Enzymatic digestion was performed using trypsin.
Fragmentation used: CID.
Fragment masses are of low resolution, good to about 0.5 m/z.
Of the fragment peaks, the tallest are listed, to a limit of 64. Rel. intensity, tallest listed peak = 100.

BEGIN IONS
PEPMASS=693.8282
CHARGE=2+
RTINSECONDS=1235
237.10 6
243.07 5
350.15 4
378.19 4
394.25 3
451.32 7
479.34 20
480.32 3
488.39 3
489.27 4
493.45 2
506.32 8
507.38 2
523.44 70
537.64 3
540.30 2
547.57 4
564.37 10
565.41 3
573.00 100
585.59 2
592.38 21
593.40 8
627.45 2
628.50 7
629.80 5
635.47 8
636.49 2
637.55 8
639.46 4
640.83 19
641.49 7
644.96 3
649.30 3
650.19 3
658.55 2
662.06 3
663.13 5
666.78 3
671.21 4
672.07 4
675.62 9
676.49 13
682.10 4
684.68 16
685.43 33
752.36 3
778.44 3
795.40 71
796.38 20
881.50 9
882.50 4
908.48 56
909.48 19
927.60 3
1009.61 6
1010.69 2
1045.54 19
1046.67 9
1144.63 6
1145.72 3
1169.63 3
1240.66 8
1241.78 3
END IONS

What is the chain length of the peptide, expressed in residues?
Its length is 11 residues.

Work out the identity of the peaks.
| m/z | ion |
|---|---|
| 573.00 | y9²⁺ |
| 795.40 | y6 |
| 523.44 | y8²⁺ |
| 908.48 | y7 |
| 592.38 | b5 |
| 796.38 | y6 iso1 |
| 479.34 | b4 |
| 909.48 | y7 iso1 |
| 1045.54 | y8 |
| 684.68 | parent-H2O²⁺ |
| 1046.67 | y8 iso1 |
| 881.50 | b7 |
| 635.47 | y5 |
| 637.55 | y10²⁺ |
| 506.32 | y4 |
| 593.40 | b5 iso1 |
| 1240.66 | b10 |
| 451.32 | a4 |
| 1144.63 | y9 |
| 1009.61 | b8 |
| 243.07 | b2 |
| 489.27 | y4-NH3 |
| 882.50 | b7 iso1 |
| 378.19 | y3 |
| 1145.72 | y9 iso1 |
| 480.32 | b4 iso1 |
| 1241.78 | b10 iso1 |
| 488.39 | y4-H2O |
| 752.36 | b6 |
| 778.44 | y6-NH3 |
| 1169.63 | b9 |
| 507.38 | y4 iso1 |
| 636.49 | y5 iso1 |
| 1010.69 | b8 iso1 |

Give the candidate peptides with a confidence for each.
* IEVHIC[Carbamidomethyl]EQC[Carbamidomethyl]AK (confidence 0.99)

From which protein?
Protein-arginine kinase activator protein (mcsA, P37569), residues 24 to 34.

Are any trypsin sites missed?
Zero.